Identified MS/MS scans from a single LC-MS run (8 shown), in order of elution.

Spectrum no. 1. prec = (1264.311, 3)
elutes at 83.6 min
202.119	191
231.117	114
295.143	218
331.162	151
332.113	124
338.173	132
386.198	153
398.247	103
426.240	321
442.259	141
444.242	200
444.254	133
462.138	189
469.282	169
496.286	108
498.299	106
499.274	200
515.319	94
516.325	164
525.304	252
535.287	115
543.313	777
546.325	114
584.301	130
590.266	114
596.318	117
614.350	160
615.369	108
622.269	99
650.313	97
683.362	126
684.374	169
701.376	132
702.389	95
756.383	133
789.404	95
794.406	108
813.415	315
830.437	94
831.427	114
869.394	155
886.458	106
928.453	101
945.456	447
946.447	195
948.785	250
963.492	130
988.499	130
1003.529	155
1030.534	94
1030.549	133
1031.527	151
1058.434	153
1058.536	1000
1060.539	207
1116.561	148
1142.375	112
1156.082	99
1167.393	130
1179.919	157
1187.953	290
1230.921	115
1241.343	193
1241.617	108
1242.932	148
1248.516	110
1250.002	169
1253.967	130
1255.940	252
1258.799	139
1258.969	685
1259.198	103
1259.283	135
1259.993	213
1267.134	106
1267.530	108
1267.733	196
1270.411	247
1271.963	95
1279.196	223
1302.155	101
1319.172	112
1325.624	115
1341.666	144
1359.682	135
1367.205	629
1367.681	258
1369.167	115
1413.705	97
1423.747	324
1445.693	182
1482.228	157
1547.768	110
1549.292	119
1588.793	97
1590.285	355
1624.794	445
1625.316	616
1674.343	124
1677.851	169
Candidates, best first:
1) TQTLVASEDIPNTLNEAEQLLNQHQTIKEEIDR (90%)
Matched intensity: 34%
Measured neutral mass: 3789.911 Da
Stretches of unproven order: T1-T3, P11-Q25, T26-I27, K28-E30, I31-R33
What each peak is: 202.119 is y3(2+); 331.162 is b3; 386.198 is y3-NH3; 426.240 is b4-H2O; 444.242 is b4; 515.319 is a5; 525.304 is b5-H2O; 543.313 is b5; 614.350 is b6; 683.362 is b7-H2O; 701.376 is b7; 789.404 is y6; 813.415 is b8-NH3; 830.437 is b8; 945.456 is b9; 988.499 is y16-H2O(2+); 1003.529 is y8; 1058.536 is b10; 1367.205 is y23(2+); 1423.747 is y24(2+); 1624.794 is y28(2+); 1674.343 is y29(2+)

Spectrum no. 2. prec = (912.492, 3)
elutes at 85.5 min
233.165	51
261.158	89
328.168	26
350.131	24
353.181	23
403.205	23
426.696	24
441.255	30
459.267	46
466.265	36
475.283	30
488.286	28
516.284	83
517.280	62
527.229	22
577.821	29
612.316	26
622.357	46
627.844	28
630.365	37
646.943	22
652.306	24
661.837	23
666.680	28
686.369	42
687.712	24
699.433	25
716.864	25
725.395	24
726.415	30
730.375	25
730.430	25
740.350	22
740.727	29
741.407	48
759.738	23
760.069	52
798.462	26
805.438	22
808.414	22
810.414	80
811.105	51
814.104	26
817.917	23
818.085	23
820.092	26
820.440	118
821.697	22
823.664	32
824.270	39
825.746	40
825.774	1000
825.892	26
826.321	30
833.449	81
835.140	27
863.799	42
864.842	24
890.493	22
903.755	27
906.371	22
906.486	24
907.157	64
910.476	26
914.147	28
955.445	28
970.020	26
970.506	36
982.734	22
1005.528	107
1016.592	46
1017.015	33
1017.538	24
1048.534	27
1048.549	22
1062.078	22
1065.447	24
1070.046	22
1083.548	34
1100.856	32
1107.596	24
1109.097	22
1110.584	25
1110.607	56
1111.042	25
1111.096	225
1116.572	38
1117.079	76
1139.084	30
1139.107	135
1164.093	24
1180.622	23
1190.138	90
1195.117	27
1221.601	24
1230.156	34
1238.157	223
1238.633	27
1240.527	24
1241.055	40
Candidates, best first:
1) FLPTGPIAC[Carbamidomethyl]LPLSNTHSSLVWTVPK (90%)
Matched intensity: 45%
Measured neutral mass: 2734.454 Da
Stretches of unproven order: F1-L2, P3-T4, C9-L10, P11-N14, T15-H16, S17-V20, W21-K25
What each peak is: 233.165 is a2; 261.158 is b2; 353.181 is internal PTGP; 441.255 is b4-H2O; 459.267 is b4; 466.265 is internal PTGPI; 488.286 is a5; 516.284 is b5; 627.844 is y11(2+); 630.365 is y5; 726.415 is b7; 825.774 is y23(3+); 833.449 is y15(2+); 906.486 is p-H2O(3+); 970.020 is y17(2+); 1005.528 is y18(2+); 1016.592 is y9; 1062.078 is y19(2+); 1110.607 is y20(2+); 1139.107 is y21(2+); 1180.622 is y22-H2O(2+); 1238.157 is y23(2+)

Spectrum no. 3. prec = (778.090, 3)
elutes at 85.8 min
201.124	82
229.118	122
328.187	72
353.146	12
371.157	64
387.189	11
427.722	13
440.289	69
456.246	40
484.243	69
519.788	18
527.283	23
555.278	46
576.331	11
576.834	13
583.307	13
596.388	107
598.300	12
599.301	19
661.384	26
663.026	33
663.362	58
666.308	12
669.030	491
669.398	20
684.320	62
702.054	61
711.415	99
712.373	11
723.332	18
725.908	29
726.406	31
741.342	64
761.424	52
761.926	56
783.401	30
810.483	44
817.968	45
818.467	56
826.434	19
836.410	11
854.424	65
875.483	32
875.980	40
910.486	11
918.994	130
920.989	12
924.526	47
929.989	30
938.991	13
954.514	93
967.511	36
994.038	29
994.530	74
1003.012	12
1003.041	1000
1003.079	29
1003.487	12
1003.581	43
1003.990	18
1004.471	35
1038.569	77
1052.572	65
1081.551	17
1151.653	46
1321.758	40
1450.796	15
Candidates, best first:
1) DLVPASDLAEGLLNNVDRPPVK (99%)
Matched intensity: 81%
Measured neutral mass: 2331.248 Da
Stretches of unproven order: D1-L2, G11-L12, P19-K22
What each peak is: 201.124 is a2; 229.118 is b2; 328.187 is b3; 371.157 is internal PASD; 387.189 is internal ASDL; 440.289 is y4; 484.243 is internal PASDL; 519.788 is y9(2+); 555.278 is internal PASDLA; 576.331 is y10(2+); 576.834 is y10(2+)+i; 583.307 is b6; 596.388 is y5; 661.384 is y12(2+); 669.030 is y19(3+); 702.054 is y20(3+); 711.415 is y6; 725.908 is y13(2+); 726.406 is y13(2+)+i; 761.424 is y14(2+); 761.926 is y14(2+)+i; 810.483 is y7; 817.968 is y15(2+); 818.467 is y15(2+)+i; 875.483 is y16(2+); 875.980 is y16(2+)+i; 910.486 is y17-NH3(2+); 918.994 is y17(2+); 924.526 is y8; 954.514 is y18(2+); 994.038 is y19-H2O(2+); 994.530 is y19-NH3(2+); 1003.041 is y19(2+); 1038.569 is y9; 1052.572 is y20(2+); 1151.653 is y10; 1321.758 is y12; 1450.796 is y13

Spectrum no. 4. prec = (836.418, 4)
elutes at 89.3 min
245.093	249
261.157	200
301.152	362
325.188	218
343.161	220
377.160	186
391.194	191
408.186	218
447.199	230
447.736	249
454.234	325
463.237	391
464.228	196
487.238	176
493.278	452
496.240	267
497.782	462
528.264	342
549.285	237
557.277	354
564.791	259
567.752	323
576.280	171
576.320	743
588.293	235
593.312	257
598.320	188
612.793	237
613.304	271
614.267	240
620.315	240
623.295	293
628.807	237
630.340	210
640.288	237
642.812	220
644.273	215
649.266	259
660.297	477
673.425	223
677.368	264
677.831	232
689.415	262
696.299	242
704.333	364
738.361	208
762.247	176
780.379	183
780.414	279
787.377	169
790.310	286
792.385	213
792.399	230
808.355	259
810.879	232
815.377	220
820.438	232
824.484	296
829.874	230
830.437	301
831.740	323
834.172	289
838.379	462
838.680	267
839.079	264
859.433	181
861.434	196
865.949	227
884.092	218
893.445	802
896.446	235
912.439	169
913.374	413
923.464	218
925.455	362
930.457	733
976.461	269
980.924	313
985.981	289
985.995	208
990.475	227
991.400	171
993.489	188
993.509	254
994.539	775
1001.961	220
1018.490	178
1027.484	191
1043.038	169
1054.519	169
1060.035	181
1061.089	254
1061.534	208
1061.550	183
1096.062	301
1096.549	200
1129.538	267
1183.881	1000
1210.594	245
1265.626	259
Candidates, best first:
1) IIHEPTSDPYAFIEFTEHQAAANALLAMNK (90%)
Matched intensity: 14%
Measured neutral mass: 3341.643 Da
Stretches of unproven order: I1-E4, P5-D8, Y10-A11, F12-I13, E14-F15, T16-L25, A27-M28, N29-K30
What each peak is: 261.157 is y2; 463.237 is y4; 493.278 is b4; 528.264 is y15(3+); 576.320 is y5; 612.793 is b11(2+); 620.315 is y17(3+); 893.445 is b8; 990.475 is b9; 1060.035 is y19(2+)

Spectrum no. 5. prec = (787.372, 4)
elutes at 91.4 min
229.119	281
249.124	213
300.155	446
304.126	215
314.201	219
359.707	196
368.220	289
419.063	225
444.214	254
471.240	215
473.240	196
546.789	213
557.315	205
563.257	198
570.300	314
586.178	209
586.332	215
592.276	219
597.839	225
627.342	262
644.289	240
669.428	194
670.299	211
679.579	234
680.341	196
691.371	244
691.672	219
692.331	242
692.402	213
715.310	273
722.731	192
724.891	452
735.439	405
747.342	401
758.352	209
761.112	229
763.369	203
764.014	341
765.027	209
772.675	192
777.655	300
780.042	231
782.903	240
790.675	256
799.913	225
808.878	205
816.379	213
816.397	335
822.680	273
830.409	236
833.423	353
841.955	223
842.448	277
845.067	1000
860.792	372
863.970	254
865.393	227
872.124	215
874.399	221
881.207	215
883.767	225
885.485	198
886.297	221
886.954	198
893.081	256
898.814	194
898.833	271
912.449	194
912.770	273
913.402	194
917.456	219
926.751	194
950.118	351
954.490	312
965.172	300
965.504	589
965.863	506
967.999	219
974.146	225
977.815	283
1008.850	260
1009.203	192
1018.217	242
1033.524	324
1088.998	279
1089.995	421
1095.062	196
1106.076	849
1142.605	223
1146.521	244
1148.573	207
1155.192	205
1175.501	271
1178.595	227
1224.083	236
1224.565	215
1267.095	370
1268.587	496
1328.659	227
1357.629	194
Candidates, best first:
1) DLANSISGVIFFHETFYQEDDNGKPFR (90%)
Matched intensity: 15%
Measured neutral mass: 3145.459 Da
Stretches of unproven order: D1-L2, N4-I6, S7-V9, F11-E14, F16-D20, N22-R27
What each peak is: 229.119 is b2; 300.155 is b3; 359.707 is y6(2+); 758.352 is y12(2+); 764.014 is y18(3+); 808.878 is y13(2+); 816.397 is b15(2+); 833.423 is y7; 845.067 is y21(3+); 1088.998 is y17(2+); 1267.095 is y21(2+)

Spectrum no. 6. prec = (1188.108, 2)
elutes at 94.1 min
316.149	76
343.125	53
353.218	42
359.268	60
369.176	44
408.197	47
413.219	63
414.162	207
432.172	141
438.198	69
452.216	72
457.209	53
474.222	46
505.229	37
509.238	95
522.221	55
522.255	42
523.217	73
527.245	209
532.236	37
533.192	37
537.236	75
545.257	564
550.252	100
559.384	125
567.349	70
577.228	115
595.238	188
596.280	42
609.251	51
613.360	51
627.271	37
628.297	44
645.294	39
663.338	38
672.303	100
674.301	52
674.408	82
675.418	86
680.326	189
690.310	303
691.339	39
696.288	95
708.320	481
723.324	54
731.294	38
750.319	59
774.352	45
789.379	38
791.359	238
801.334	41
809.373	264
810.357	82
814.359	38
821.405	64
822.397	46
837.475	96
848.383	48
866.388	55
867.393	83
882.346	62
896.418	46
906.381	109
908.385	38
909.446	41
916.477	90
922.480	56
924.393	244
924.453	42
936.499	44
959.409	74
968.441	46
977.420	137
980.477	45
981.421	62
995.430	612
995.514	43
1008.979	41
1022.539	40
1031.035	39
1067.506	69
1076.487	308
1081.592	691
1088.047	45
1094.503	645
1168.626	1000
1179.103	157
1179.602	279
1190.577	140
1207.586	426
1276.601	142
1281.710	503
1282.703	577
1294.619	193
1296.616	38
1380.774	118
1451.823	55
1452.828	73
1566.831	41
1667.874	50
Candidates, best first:
1) IDSASAYTDAVISPFYDSLLVK (99%)
Matched intensity: 69%
Measured neutral mass: 2374.201 Da
Stretches of unproven order: I1-S3, A4-S5, P14-F15, S18-L19, L20-K22
What each peak is: 316.149 is b3; 359.268 is y3; 369.176 is b4-H2O; 474.222 is b5; 523.217 is internal PFYD; 527.245 is b6-H2O; 545.257 is b6; 559.384 is y5; 674.408 is y6; 680.326 is a7; 690.310 is b7-H2O; 708.320 is b7; 791.359 is b8-H2O; 809.373 is b8; 837.475 is y7; 906.381 is b9-H2O; 924.393 is b9; 977.420 is b10-H2O; 995.430 is b10; 1076.487 is b11-H2O; 1081.592 is y9; 1094.503 is b11; 1168.626 is y10; 1179.103 is p-H2O(2+); 1179.602 is p-NH3(2+); 1207.586 is b12; 1276.601 is b13-H2O; 1281.710 is y11; 1282.703 is y11+i; 1294.619 is b13; 1380.774 is y12; 1451.823 is y13; 1452.828 is y13+i; 1566.831 is y14; 1667.874 is y15

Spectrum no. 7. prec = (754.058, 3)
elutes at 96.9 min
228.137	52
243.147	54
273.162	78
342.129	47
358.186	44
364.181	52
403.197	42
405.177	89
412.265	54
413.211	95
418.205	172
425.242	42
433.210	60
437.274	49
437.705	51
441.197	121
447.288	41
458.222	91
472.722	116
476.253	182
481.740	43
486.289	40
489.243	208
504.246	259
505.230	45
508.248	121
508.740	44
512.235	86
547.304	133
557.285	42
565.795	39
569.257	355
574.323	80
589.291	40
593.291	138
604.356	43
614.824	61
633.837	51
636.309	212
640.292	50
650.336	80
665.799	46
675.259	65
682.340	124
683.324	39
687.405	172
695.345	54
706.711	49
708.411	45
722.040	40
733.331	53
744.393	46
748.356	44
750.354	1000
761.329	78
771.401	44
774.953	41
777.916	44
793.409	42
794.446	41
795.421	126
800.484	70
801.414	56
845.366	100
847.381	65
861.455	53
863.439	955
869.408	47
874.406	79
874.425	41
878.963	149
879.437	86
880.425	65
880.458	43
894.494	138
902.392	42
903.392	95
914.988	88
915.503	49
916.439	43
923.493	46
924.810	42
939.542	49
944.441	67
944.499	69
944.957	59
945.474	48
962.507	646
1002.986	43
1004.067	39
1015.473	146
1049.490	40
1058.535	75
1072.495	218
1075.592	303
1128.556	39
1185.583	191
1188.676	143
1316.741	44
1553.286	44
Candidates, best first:
1) AVFDVPEDAQIIVLNFANER (99%)
Matched intensity: 44%
Measured neutral mass: 2259.152 Da
Stretches of unproven order: A1-D4, V5-A9, N18-R20
What each peak is: 342.129 is internal PED; 418.205 is y3; 433.210 is b4; 441.197 is internal DVPE; 489.243 is y4; 636.309 is y5; 733.331 is y6-NH3; 750.354 is y6; 863.439 is y7; 916.439 is a9; 944.441 is b9; 944.499 is y8-H2O; 945.474 is y8-NH3; 962.507 is y8; 1072.495 is b10; 1075.592 is y9; 1185.583 is b11; 1188.676 is y10; 1316.741 is y11

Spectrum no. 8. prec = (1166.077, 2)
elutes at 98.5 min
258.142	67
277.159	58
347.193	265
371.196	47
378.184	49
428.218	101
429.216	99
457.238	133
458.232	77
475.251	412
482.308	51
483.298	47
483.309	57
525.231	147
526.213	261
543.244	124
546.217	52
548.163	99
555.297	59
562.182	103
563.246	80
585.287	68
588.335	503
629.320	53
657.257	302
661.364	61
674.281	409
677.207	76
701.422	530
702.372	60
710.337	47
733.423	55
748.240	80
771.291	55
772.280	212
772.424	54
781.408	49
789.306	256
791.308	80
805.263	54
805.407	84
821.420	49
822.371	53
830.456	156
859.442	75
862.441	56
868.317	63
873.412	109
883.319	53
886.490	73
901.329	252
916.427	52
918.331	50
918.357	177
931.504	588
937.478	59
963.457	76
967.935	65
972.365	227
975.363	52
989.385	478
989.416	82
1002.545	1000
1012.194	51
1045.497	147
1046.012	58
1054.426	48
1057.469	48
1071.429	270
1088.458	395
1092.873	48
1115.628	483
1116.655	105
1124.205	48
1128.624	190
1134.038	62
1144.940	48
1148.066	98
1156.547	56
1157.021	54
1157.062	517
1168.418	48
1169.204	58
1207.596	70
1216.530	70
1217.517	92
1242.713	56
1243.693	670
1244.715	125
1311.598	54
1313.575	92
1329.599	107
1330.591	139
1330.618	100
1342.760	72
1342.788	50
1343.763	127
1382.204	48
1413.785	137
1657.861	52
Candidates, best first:
1) QIADDM[Oxidation]DEAVQVAVELIQAEK (90%)
Matched intensity: 25%
Measured neutral mass: 2330.139 Da
Stretches of unproven order: Q1-I2, A3-D4, M6-V14, A19-K21
What each peak is: 258.142 is y2-H2O; 347.193 is y3; 428.218 is b4; 457.238 is y4-H2O; 458.232 is y4-NH3; 475.251 is y4; 525.231 is b5-H2O; 526.213 is b5-NH3; 543.244 is b5; 588.335 is y5; 701.422 is y6; 830.456 is y7; 1045.497 is y19(2+); 1157.062 is p-H2O(2+); 1313.575 is b12-H2O

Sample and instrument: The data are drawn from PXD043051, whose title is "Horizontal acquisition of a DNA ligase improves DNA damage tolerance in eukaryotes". The sample was sourced from Adineta vaga. Experimental condition: material: whole animal soluble protein extract. The digest was prepared with trypsin. Tandem mass spectra were obtained on timsTOF Pro.